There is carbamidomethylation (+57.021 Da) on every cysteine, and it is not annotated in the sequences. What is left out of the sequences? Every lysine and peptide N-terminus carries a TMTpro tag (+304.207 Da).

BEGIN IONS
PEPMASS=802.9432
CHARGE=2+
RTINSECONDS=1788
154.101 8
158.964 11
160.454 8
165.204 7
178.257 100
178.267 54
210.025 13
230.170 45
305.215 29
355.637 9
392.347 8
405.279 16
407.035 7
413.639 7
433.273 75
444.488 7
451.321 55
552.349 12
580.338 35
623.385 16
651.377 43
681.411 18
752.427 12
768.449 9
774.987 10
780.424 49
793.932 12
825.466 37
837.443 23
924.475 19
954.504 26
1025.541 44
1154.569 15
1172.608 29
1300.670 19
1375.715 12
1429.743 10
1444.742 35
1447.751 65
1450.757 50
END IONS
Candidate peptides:
* QFAEGSTEK (99%)
Modified residues: only the fixed ones | Elemental formula: C58[13C]14H115N13[15N]4O23 | Monoisotopic mass: 1603.8703 Da | Precursor mass error: +1.0 ppm | Bond coverage: 7 of 8 | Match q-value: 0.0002 | Protein: Protein unc-45 homolog B (Unc45b, Q8CGY6) | Location: 501-509 | Organism: Mus musculus | Precursor neutral mass: 1603.872 Da | Order not fixed by the main ion series: T7-E8
Explained peaks: 305.215 (whole tag), 405.279 (a1), 433.273 (b1), 451.321 (y1), 552.349 (a2), 580.338 (b2), 623.385 (a3), 651.377 (b3), 681.411 (y3), 752.427 (a4), 768.449 (y4), 780.424 (b4), 793.932 (parent-H2O(2+)), 825.466 (y5), 837.443 (b5), 924.475 (b6), 954.504 (y6), 1154.569 (b8), 1172.608 (y8)

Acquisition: The sample analysed here came from Mus musculus. Conditions of this sample: material: heart. Protease used: trypsin. Fragmentation: HCD; instrument: Orbitrap Fusion Lumos.